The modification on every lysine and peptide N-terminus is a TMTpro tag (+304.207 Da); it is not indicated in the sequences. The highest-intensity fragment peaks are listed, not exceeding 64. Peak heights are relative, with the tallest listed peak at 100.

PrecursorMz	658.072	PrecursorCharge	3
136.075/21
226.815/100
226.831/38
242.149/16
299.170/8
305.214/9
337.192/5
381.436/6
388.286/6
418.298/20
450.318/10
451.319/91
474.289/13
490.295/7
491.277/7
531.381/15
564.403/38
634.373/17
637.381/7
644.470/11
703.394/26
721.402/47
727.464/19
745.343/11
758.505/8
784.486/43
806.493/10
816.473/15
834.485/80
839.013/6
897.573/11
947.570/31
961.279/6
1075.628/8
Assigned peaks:
136.075	Y immonium
242.149	internal IQ
299.170	internal QLG
305.214	tag ion
418.298	b1
451.319	y1
564.403	y2
634.373	b3
703.394	b4-H2O
721.402	b4
727.464	y3
784.486	y4
806.493	a5
816.473	b5-H2O
834.485	b5
897.573	y5
947.570	b6
1075.628	b7
Peptide: LTN[Deamidated]SIIQLGYLK, firm, 98%
Modifications: deamidation on N3
Elemental formula: C79[13C]14H156N16[15N]4O25
Theoretical neutral mass: 1971.1902 Da
Explained intensity: 67%
Protein's organism: Bdellovibrio bacteriovorus
Measured neutral mass: 1971.194 Da
Order not shown by the fragments: T2-N3

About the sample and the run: enzyme=trypsin. MS instrument: Orbitrap Fusion Lumos.